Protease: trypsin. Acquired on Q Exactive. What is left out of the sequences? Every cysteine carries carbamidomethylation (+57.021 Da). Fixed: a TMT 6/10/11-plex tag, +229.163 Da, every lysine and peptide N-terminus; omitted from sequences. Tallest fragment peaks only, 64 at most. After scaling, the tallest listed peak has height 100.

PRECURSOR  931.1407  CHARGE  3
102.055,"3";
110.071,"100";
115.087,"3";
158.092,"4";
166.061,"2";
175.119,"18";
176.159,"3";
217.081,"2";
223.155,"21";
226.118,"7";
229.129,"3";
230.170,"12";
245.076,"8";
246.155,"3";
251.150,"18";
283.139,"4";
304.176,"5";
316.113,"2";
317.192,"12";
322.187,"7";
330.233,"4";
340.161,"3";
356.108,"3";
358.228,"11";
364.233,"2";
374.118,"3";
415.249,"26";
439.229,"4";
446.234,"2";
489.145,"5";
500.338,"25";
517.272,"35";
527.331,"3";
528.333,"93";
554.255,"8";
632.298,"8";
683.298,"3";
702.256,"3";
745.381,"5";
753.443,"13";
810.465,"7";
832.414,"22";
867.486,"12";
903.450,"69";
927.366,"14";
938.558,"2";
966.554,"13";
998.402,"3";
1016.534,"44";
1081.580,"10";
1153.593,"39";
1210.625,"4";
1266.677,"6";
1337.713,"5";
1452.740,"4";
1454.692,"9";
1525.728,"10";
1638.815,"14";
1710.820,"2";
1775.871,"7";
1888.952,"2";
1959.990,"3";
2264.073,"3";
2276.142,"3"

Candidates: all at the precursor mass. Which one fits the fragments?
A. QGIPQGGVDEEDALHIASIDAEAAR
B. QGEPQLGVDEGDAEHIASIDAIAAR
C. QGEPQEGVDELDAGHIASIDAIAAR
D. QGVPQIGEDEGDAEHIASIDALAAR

A

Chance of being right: 99%
Identified fragments:
mz,ion
102.055,imm E
110.071,imm H
158.092,y1-NH3
175.119,y1
217.081,int DE-CO
223.155,int LH-CO
226.118,int PQ
229.129,y2-NH3
230.170,whole tag
245.076,int DE
246.155,y2
251.150,int LH
283.139,int PQG
316.113,int EDA
317.192,y3
322.187,int ALH
330.233,a1
340.161,int PQGG
356.108,int DEE-H2O
358.228,b1
364.233,int LHI
374.118,int DEE
415.249,b2
439.229,int PQGGV
446.234,y4
489.145,int DEED
500.338,a3
517.272,y5
528.333,b3
554.255,int PQGGVD
632.298,y6
745.381,y7
753.443,b5
810.465,b6
832.414,y8
867.486,b7
903.450,y9
938.558,a8
966.554,b8
1016.534,y10
1081.580,b9
1153.593,y11
1210.625,b10
1266.677,y12
1337.713,y13
1452.740,y14
1454.692,b12
1525.728,b13
1638.815,b14
1710.820,y16
1775.871,b15
1888.952,b16
1959.990,b17
2264.073,y22